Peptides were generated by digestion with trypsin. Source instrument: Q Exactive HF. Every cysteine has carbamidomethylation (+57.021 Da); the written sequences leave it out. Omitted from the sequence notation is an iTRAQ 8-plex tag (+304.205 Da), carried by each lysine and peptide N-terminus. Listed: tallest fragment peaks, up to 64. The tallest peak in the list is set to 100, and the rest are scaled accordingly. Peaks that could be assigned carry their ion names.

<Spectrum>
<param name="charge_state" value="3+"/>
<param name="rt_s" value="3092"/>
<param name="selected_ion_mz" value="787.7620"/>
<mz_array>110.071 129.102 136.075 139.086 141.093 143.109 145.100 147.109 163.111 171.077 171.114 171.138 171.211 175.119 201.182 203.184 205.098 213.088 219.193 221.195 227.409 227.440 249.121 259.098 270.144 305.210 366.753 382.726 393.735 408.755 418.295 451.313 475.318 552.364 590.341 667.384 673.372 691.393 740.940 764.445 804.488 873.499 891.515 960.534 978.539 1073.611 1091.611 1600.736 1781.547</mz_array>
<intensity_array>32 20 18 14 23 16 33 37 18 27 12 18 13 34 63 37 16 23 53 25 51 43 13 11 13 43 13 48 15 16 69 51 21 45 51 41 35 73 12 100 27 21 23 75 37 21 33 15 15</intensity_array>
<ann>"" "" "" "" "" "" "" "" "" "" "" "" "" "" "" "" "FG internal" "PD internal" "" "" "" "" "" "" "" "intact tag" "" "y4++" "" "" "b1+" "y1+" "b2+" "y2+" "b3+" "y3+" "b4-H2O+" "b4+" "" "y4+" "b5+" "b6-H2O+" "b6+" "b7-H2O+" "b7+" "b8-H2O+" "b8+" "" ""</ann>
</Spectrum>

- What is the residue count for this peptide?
  Peptide length = 18 residues.

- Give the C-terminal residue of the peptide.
  Lysine [K].

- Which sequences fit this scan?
  LGN[Deamidated]TISSLFGGGSTPDTK
Estimated confidence: confident, 99%

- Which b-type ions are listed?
  b1, b2, b3, b4, b5, b6, b7 and b8.

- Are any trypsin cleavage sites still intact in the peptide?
  The peptide contains none.

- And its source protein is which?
  Hypoxia up-regulated protein 1 (A0A8C2R972), residues 628 to 645 (other genes whose proteins hold it: 6).